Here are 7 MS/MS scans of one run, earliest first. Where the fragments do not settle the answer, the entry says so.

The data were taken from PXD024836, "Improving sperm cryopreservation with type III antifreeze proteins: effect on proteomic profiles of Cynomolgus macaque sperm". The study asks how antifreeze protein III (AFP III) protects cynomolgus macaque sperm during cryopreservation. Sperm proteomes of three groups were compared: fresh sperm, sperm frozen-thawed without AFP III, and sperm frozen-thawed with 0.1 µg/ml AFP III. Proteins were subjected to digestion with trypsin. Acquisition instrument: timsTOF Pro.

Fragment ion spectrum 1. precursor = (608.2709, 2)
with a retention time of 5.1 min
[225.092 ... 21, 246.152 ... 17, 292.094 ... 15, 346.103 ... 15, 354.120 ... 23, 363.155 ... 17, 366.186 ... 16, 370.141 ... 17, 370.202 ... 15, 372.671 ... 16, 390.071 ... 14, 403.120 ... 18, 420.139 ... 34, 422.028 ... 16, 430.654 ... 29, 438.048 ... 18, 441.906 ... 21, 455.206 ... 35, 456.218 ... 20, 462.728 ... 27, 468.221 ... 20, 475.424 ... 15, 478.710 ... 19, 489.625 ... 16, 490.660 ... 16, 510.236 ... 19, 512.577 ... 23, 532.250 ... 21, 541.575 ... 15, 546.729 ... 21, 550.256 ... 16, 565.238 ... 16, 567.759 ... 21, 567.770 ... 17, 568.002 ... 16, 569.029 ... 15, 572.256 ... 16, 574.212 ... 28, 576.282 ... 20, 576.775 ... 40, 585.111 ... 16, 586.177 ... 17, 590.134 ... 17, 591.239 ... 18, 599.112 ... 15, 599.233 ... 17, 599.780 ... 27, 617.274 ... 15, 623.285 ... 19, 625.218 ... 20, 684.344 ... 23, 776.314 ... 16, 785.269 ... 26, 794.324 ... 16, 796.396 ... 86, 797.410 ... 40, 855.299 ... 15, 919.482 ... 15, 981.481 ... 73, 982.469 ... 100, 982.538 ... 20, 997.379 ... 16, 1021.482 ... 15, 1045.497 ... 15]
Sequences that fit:
1. SM[Oxidation]GQGQEVHAR (98%)
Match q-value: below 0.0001
Residues the ladder does not order: S1-M2, Q6-H9, A10-R11
Labelled peaks: 796.396 (y7); 981.481 (y9); 462.728 (y8^2+); 403.120 (b4-17); 246.152 (y2); 366.186 (y3-17); 292.094 (b3); 370.202 (y6^2+)

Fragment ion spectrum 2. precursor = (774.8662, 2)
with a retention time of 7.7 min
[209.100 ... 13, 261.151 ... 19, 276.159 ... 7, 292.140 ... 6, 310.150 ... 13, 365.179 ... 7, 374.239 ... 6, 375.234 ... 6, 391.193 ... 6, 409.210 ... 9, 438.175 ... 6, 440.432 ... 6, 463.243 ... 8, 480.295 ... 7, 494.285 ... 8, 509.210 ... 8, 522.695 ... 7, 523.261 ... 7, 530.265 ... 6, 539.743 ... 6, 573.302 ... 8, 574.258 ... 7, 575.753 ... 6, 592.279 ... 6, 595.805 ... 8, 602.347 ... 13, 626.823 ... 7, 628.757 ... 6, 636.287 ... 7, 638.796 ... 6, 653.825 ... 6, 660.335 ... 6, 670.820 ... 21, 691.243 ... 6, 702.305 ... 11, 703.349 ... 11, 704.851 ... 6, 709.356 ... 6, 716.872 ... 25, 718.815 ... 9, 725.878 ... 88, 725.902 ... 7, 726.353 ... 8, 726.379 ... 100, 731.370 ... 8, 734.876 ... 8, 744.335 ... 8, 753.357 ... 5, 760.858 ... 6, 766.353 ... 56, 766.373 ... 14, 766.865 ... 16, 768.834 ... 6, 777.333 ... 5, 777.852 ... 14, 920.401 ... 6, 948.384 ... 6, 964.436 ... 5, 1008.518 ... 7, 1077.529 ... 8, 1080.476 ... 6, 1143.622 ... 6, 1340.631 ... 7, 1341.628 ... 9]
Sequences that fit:
1. AHTVNS[Phospho]KEDILNK (98%)
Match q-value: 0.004
Residues the ladder does not order: A1-H2, S6-E8, D9-I10, N12-K13
Labelled peaks: 726.379 (precursor-98^2+ M+1); 725.878 (precursor-98^2+); 766.353 (precursor-17^2+); 670.820 (y11^2+); 261.151 (y2); 602.347 (y5); 310.150 (b3); 209.100 (b2); 409.210 (b4); 1341.628 (y11 M+1); 1077.529 (b10-98); 595.805 (b11-98^2+); 509.210 (internal VNS[Phospho]K); 1340.631 (y11); 636.287 (b11-17^2+); 523.261 (b5); 374.239 (y3); 292.140 (b3-18); 592.279 (b6-98); 964.436 (b9-98)

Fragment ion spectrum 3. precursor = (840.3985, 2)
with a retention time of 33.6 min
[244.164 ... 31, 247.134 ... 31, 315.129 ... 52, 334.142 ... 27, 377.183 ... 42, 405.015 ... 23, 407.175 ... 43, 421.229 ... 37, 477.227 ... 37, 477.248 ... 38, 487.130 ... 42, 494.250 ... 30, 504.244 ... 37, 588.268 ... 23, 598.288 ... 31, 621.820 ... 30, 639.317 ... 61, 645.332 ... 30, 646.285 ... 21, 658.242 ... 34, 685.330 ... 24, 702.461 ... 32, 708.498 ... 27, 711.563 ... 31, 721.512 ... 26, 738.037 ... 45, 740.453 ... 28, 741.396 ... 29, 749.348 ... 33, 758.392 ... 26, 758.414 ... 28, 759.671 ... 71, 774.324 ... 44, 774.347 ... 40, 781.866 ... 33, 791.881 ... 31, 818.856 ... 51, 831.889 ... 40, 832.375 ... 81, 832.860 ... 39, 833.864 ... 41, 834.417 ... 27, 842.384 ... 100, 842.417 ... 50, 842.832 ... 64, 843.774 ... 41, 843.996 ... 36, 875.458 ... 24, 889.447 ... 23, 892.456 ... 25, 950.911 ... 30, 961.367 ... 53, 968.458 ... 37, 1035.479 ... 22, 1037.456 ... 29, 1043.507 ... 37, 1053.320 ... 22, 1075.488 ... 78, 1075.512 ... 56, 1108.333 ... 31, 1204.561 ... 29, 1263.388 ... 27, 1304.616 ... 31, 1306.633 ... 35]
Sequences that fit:
1. FVETQGEMINNIER (90%)
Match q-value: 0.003
Residues the ladder does not order: F1-E3, G6-E7, N10-R14
Labelled peaks: 1075.512 (y9); 774.324 (b7-17); 831.889 (precursor-17^2+); 477.227 (b4); 1304.616 (y11); 645.332 (y5); 741.396 (y6-17); 758.414 (y6); 588.268 (b5-17); 889.447 (y7); 1035.479 (b9)

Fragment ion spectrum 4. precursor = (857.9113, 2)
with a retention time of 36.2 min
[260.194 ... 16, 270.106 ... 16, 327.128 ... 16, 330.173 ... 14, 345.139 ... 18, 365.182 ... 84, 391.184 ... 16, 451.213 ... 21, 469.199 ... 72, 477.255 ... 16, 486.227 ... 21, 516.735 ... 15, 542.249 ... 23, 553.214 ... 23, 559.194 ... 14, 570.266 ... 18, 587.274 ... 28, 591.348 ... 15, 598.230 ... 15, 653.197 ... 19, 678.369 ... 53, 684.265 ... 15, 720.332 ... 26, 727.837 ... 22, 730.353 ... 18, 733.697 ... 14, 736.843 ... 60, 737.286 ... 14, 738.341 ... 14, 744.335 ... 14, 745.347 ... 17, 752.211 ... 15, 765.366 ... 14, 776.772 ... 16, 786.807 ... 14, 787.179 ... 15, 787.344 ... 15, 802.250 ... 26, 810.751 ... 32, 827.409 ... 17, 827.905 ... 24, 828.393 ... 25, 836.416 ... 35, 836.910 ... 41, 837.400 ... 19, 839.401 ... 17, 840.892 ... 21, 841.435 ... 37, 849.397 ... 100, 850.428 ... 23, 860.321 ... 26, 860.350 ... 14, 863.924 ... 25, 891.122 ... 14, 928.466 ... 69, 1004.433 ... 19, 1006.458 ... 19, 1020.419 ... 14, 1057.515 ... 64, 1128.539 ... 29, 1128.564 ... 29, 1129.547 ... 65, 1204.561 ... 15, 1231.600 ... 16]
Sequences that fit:
1. K[Carbamyl]AQDTAESYSLISMK (90%)
Residues the ladder does not order: K1-A2, Q3-D4, S13-K15
Labelled peaks: 849.397 (precursor-17^2+); 365.182 (y3); 469.199 (b4-17); 928.466 (y8); 1057.515 (y9); 736.843 (y13^2+); 678.369 (y6); 841.435 (y7); 1128.564 (y10); 587.274 (b5); 727.837 (y13-18^2+); 486.227 (b4); 451.213 (internal SYSL); 345.139 (internal QDT); 327.128 (internal QDT-18); 591.348 (y5); 787.344 (b7); 1020.419 (b9-17)

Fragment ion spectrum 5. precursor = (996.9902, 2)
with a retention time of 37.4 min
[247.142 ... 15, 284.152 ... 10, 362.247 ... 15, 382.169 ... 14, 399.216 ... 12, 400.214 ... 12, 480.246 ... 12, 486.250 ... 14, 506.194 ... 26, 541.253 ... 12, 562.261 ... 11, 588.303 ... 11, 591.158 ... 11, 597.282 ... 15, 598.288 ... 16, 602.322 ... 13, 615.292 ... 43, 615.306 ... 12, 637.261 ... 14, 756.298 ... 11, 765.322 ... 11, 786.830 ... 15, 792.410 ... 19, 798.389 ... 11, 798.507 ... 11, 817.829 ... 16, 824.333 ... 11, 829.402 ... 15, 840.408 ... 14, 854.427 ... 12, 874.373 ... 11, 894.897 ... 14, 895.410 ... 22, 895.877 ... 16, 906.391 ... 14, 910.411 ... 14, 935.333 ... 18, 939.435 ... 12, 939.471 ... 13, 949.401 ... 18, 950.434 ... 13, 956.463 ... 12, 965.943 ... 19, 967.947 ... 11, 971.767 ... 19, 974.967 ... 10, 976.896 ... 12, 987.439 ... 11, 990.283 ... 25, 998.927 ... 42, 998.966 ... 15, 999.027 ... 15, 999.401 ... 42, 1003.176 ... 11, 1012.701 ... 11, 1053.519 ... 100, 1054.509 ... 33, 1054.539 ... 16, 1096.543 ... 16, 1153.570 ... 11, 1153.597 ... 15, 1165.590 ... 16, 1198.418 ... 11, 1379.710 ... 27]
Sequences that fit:
1. SPTISEPQVPQPENEALR[Deamidated] (20%)
2. SPTISEPQVPQPEN[Deamidated]EALR (20%)
3. SPTISEPQVPQPENEALR with an M+1 precursor (5%)
Labelled peaks for the leading candidate: 615.292 (b6); 1054.509 (y9); 597.282 (b6-18); 829.402 (y7); 1153.597 (y10); 486.250 (b5); 840.408 (b8); 939.471 (b9); 939.435 (y8-18); 854.427 (y15^2+); 399.216 (b4)

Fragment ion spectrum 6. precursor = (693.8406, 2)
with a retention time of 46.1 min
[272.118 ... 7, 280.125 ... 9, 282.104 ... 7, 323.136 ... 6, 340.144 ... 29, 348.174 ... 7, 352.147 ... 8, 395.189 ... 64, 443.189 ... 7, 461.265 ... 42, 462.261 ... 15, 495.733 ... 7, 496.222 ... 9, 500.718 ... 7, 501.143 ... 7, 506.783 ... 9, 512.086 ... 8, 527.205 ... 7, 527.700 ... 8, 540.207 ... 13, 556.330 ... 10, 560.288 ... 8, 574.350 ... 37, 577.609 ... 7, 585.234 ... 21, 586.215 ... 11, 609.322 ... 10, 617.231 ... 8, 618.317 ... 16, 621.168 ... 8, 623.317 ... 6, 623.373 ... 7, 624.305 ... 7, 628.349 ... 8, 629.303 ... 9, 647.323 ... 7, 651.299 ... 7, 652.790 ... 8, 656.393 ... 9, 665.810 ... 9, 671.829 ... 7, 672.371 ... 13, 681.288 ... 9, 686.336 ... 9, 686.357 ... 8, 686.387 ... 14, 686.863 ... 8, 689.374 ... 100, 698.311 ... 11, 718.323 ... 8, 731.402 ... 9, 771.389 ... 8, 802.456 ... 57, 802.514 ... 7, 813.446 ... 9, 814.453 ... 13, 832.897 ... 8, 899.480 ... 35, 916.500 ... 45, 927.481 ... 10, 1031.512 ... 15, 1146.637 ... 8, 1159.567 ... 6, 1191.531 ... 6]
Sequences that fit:
1. LD[Dehydrated]EMNIDISNIK (50%)
2. LDE[Dehydrated]MNIDISNIK (40%)
Labelled peaks for the leading candidate: 689.374 (y6); 802.456 (y7); 916.500 (y8); 461.265 (y4); 574.350 (y5); 899.480 (y8-17); 340.144 (b3); 585.234 (b5); 698.311 (b6); 681.288 (b6-17); 1159.567 (y10-17)

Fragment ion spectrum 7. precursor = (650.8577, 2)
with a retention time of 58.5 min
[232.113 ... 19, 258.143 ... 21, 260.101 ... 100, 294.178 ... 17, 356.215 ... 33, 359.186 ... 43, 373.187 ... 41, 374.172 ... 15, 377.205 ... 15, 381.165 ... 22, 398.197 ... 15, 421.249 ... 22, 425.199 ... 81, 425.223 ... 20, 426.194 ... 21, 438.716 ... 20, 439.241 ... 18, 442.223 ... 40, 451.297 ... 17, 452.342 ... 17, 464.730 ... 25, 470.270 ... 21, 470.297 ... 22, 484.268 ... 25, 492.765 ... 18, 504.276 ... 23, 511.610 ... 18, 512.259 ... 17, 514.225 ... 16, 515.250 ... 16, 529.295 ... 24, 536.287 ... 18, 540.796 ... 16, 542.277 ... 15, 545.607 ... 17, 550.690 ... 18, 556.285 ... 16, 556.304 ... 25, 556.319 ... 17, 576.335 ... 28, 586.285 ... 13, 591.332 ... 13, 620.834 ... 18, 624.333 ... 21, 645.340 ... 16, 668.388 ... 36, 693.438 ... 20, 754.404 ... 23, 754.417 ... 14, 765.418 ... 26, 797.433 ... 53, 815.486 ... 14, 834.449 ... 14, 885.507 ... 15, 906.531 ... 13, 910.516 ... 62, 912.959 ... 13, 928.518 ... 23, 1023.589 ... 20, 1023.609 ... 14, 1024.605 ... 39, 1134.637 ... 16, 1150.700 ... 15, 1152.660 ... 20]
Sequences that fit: unidentified